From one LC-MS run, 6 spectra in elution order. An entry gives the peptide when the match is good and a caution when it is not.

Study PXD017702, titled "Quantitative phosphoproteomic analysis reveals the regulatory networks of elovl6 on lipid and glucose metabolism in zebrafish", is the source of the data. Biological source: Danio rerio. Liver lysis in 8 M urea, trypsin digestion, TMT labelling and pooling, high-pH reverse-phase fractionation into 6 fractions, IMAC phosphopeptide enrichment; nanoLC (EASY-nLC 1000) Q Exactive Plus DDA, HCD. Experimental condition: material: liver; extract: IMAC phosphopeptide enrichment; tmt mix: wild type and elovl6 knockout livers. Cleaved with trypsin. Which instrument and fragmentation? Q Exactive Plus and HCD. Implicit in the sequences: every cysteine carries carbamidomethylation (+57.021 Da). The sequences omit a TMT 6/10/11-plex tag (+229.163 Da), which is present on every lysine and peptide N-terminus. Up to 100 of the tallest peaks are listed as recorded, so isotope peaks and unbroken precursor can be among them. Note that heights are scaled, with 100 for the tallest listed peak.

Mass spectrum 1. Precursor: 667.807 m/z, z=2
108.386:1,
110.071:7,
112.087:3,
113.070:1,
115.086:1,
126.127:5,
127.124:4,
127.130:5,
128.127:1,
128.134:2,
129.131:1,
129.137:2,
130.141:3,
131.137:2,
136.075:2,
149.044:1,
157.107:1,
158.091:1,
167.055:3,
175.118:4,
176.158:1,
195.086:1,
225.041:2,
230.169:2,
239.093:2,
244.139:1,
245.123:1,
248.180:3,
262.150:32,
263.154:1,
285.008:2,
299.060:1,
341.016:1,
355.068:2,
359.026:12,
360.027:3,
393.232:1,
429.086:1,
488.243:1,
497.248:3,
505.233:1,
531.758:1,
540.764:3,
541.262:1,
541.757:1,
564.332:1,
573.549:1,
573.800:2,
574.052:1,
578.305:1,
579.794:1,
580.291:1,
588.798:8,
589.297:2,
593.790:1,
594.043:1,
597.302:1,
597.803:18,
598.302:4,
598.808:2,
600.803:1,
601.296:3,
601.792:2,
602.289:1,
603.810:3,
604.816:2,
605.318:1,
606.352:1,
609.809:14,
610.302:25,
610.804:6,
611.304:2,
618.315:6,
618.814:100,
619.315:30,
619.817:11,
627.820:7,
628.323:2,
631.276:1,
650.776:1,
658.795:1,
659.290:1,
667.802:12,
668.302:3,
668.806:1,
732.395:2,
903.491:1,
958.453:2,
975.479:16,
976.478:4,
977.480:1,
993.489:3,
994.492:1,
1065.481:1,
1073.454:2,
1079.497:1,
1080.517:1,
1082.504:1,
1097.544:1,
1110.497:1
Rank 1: YGRGS[+79.9663]QDSR
Match confidence: high
Lower-ranked matches: none found
Intensity explained: 58%; Bonds covered: 5 of 8; Species: Danio rerio; Measured neutral mass: 1333.599 Da; Order taken from the database: G2-R3, G4-S5, Q6-D7
Fragment annotation:
112.087,immonium R-NH3
126.127,reporter ion
127.124,reporter ion
127.130,reporter ion
128.127,reporter ion
128.134,reporter ion
129.131,reporter ion
129.137,reporter ion
130.141,reporter ion
131.137,reporter ion
136.075,immonium Y
157.107,y1-H2O
158.091,y1-NH3
175.118,y1
230.169,cleaved tag
244.139,y2-H2O
245.123,y2-NH3
262.150,y2
263.154,y2 iso1
393.232,b1
488.243,b7-H3PO4++
505.233,y4
531.758,b8-H3PO4++
606.352,b3
618.814,p-H3PO4++
619.315,p-H3PO4++ iso1
619.817,p-H3PO4++ iso2
631.276,y6-H3PO4
658.795,p-H2O++
667.802,p++
668.302,p++ iso1
668.806,p++ iso2
732.395,b5-H3PO4
975.479,b7-H3PO4
976.478,b7-H3PO4 iso1
977.480,b7-H3PO4 iso2
1073.454,b7

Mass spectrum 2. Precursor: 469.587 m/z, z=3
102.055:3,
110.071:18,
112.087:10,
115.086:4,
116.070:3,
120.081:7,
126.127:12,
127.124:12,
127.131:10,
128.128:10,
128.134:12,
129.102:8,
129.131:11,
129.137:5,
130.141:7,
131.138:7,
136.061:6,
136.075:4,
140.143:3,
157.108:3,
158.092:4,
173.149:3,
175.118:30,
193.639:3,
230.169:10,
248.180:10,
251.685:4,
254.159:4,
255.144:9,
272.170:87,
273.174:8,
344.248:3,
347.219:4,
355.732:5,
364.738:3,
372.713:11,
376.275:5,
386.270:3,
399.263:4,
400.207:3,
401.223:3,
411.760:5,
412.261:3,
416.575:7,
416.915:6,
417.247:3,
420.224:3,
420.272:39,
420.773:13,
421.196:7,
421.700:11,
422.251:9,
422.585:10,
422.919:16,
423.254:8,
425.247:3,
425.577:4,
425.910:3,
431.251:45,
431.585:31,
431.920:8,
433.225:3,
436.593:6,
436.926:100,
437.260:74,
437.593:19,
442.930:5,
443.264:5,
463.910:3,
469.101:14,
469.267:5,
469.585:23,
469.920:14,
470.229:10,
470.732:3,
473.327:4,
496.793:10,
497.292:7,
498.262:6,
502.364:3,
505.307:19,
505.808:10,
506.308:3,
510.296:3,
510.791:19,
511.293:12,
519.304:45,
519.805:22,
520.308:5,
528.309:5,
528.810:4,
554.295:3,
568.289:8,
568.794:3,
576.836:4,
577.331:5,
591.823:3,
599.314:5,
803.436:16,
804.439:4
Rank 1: RVS[+79.9663]RTPEPR
Match confidence: fairly high
Lower-ranked matches: none found
Intensity explained: 53%; Bonds covered: 5 of 8; Species: Danio rerio; Measured neutral mass: 1405.739 Da; Order taken from the database: V2-R4, P6-E7
Fragment annotation:
102.055,immonium E
112.087,immonium R-NH3
126.127,reporter ion
127.124,reporter ion
127.131,reporter ion
128.128,reporter ion
128.134,reporter ion
129.131,reporter ion
129.137,reporter ion
130.141,reporter ion
131.138,reporter ion
157.108,y1-H2O
158.092,y1-NH3
175.118,y1
193.639,b1++
230.169,cleaved tag
254.159,y2-H2O
255.144,y2-NH3
272.170,y2
273.174,y2 iso1
355.732,b4-H3PO4++
386.270,b1
436.926,p-H3PO4+++
437.260,p-H3PO4+++ iso1
437.593,p-H3PO4+++ iso2
463.910,p-NH3+++
469.585,p+++
469.920,p+++ iso1
498.262,y4
519.304,b7-H3PO4++
519.805,b7-H3PO4++ iso1
520.308,b7-H3PO4++ iso2
568.289,b7++
568.794,b7++ iso1
599.314,y5

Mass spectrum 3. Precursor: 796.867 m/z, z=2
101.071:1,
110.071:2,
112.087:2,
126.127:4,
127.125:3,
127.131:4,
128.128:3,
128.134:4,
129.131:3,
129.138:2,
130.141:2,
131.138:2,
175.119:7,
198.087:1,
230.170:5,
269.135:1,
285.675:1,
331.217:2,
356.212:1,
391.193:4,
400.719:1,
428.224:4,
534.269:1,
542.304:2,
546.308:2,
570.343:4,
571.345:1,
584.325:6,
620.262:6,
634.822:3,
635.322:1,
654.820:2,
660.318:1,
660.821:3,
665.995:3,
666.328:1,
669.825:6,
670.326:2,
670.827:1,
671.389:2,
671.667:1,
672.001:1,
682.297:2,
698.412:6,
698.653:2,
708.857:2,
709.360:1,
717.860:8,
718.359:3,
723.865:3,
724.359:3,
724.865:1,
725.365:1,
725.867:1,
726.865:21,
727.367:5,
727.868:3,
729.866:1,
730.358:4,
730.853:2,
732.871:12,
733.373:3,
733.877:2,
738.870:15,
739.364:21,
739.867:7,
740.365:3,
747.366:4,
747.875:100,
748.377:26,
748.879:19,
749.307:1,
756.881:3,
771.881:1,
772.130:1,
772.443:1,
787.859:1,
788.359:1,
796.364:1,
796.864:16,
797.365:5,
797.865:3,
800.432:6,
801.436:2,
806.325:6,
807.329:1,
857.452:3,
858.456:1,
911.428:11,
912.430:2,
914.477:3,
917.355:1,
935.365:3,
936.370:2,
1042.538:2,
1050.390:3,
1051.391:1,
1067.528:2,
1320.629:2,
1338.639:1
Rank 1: TSQYSDRPSS[+79.9663]R
Match confidence: low
Lower-ranked matches: TSQYSDRPS[+79.9663]SR, very low
Same sequence; the site is what is uncertain.
Species: Danio rerio; Measured neutral mass: 1591.719 Da
Fragment annotation, assuming the first:
101.071,immonium Q
112.087,immonium R-NH3
126.127,reporter ion
127.125,reporter ion
127.131,reporter ion
128.128,reporter ion
128.134,reporter ion
129.131,reporter ion
129.138,reporter ion
130.141,reporter ion
131.138,reporter ion
175.119,y1
230.170,cleaved tag
331.217,b1
428.224,y4-H3PO4
534.269,b7++
546.308,b3
584.325,y5-H3PO4
660.821,b10-H3PO4++
682.297,y5
747.875,p-H3PO4++
748.377,p-H3PO4++ iso1
748.879,p-H3PO4++ iso2
787.859,p-H2O++
788.359,p-H2O++ iso1
796.864,p++
797.365,p++ iso1
797.865,p++ iso2
911.428,b6
912.430,b6 iso1
1067.528,b7
1320.629,b10-H3PO4

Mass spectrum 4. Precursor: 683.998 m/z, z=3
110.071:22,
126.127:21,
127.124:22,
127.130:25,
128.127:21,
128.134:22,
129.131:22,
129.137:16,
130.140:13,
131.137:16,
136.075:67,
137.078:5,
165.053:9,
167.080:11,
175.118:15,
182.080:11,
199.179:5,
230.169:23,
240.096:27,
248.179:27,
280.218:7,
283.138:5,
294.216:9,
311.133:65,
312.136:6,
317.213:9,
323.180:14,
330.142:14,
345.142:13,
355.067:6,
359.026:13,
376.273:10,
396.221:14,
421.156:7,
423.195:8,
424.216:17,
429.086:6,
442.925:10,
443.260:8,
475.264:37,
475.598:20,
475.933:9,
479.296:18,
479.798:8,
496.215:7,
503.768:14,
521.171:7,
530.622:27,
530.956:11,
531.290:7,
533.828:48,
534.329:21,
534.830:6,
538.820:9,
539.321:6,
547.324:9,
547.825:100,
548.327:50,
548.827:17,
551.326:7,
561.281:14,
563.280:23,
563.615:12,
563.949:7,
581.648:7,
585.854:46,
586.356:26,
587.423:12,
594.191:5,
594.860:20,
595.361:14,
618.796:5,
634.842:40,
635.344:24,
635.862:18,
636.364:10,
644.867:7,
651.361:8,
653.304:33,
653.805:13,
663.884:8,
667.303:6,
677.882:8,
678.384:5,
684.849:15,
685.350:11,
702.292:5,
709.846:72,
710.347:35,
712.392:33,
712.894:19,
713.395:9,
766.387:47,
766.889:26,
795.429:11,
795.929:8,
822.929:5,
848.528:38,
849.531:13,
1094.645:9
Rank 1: KPWSHPYS[+79.9663]PSYY
Match confidence: high
Lower-ranked matches: none found
Intensity explained: 35%; Bonds covered: 6 of 11; Species: Danio rerio; Measured neutral mass: 2048.972 Da; Order taken from the database: P2-S4, P6-Y7, S8-S10
Fragment annotation:
110.071,immonium H
126.127,reporter ion
127.124,reporter ion
127.130,reporter ion
128.127,reporter ion
128.134,reporter ion
129.131,reporter ion
129.137,reporter ion
130.140,reporter ion
131.137,reporter ion
136.075,immonium Y
137.078,immonium Y iso1
182.080,y1
230.169,cleaved tag
294.216,b1++
345.142,y2
479.296,b4++
479.798,b4++ iso1
538.820,b5-H2O++
539.321,b5-H2O++ iso1
547.825,b5++
548.327,b5++ iso1
548.827,b5++ iso2
587.423,b1
677.882,b7++
678.384,b7++ iso1
712.392,b8-H3PO4++
712.894,b8-H3PO4++ iso1
713.395,b8-H3PO4++ iso2
1094.645,b5

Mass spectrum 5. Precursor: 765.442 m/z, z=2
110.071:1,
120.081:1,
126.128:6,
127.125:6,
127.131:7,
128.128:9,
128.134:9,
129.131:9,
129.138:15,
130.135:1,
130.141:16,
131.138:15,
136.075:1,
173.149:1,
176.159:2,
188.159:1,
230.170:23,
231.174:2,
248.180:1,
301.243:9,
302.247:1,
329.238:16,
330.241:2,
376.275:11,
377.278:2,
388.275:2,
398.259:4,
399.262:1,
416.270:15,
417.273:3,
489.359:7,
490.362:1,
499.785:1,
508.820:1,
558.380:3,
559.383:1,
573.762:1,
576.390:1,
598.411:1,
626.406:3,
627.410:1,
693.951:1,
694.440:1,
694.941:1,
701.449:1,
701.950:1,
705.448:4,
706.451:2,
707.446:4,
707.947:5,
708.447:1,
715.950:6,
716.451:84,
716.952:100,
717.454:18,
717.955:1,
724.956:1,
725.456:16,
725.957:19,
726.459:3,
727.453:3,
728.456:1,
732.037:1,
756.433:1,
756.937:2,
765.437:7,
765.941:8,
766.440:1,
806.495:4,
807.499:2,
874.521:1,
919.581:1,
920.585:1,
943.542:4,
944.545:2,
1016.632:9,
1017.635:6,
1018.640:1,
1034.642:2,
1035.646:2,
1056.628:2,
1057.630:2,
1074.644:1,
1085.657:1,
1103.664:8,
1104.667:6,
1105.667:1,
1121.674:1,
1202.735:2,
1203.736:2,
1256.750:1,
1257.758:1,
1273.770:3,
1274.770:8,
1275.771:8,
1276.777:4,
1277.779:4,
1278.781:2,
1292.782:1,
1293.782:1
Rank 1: VSPLTFS[+79.9663]IK
Match confidence: high
Lower-ranked matches: none found
Intensity explained: 81%; Bonds covered: 7 of 8; Species: Danio rerio; Measured neutral mass: 1528.869 Da; Order taken from the database: P3-L4
Fragment annotation:
120.081,immonium F
126.128,reporter ion
127.125,reporter ion
127.131,reporter ion
128.128,reporter ion
128.134,reporter ion
129.131,reporter ion
129.138,reporter ion
130.135,reporter ion
130.141,reporter ion
131.138,reporter ion
230.170,cleaved tag
231.174,cleaved tag iso1
301.243,a1
302.247,a1 iso1
329.238,b1
330.241,b1 iso1
376.275,y1
377.278,y1 iso1
388.275,a2
398.259,b2-H2O
399.262,b2-H2O iso1
416.270,b2
417.273,b2 iso1
489.359,y2
490.362,y2 iso1
508.820,y7-H3PO4++
558.380,y3-H3PO4
559.383,y3-H3PO4 iso1
598.411,a4
626.406,b4
627.410,b4 iso1
705.448,y4-H3PO4
706.451,y4-H3PO4 iso1
716.451,p-H3PO4++
716.952,p-H3PO4++ iso1
717.454,p-H3PO4++ iso2
717.955,p-H3PO4++ iso3
727.453,b5
728.456,b5 iso1
756.433,p-H2O++
756.937,p-H2O++ iso1
765.437,p++
765.941,p++ iso1
766.440,p++ iso2
806.495,y5-H3PO4
807.499,y5-H3PO4 iso1
874.521,b6
919.581,y6-H3PO4
920.585,y6-H3PO4 iso1
943.542,b7-H3PO4
944.545,b7-H3PO4 iso1
1016.632,y7-H3PO4
1017.635,y7-H3PO4 iso1
1018.640,y7-H3PO4 iso2
1056.628,b8-H3PO4
1057.630,b8-H3PO4 iso1
1103.664,y8-H3PO4
1104.667,y8-H3PO4 iso1
1105.667,y8-H3PO4 iso2

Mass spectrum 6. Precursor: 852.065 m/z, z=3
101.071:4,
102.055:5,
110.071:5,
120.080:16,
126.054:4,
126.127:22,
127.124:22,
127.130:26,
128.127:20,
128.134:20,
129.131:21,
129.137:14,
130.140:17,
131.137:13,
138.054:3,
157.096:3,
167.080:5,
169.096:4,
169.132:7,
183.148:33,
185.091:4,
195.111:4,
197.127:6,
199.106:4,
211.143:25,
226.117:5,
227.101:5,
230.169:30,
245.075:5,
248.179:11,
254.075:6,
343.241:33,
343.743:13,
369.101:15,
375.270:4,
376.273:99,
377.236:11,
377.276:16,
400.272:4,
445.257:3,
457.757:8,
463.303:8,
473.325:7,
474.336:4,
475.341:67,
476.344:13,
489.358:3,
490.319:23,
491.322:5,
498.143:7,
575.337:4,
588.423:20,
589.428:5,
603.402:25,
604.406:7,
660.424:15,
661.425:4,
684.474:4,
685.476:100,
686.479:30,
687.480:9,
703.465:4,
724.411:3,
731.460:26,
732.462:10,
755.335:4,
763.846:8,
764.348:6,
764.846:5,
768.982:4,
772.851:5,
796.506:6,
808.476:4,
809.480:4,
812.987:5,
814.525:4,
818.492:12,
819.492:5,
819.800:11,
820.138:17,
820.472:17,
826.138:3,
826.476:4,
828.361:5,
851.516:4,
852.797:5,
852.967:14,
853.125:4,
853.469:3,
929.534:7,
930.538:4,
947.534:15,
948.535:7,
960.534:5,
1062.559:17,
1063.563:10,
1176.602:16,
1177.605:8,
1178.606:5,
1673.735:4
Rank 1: FILGASEDNS[+79.9663]S[+79.9663]DDEPLVK
Match confidence: high
Lower-ranked matches: none found
Intensity explained: 76%; Bonds covered: 14 of 17; Species: Danio rerio; Measured neutral mass: 2553.173 Da; Order taken from the database: S10-D13
Fragment annotation:
102.055,immonium E
120.080,immonium F
126.127,reporter ion
127.124,reporter ion
127.130,reporter ion
128.127,reporter ion
128.134,reporter ion
129.131,reporter ion
129.137,reporter ion
130.140,reporter ion
131.137,reporter ion
183.148,int(PL-CO)
199.106,int(EP-CO)
211.143,int(PL)
227.101,int(EP)
230.169,cleaved tag
245.075,int(ED)
343.241,y4++
343.743,y4++ iso1
376.273,y1
377.236,b1
377.276,y1 iso1
475.341,y2
476.344,y2 iso1
490.319,b2
491.322,b2 iso1
588.423,y3
589.428,y3 iso1
603.402,b3
604.406,b3 iso1
660.424,b4
661.425,b4 iso1
685.476,y4
686.479,y4 iso1
687.480,y4 iso2
703.465,a5
731.460,b5
732.462,b5 iso1
755.335,y11-H3PO4++
796.506,y5-H2O
814.525,y5
818.492,b6
819.492,b6 iso1
947.534,b7
948.535,b7 iso1
1062.559,b8
1063.563,b8 iso1
1176.602,b9
1177.605,b9 iso1
1178.606,b9 iso2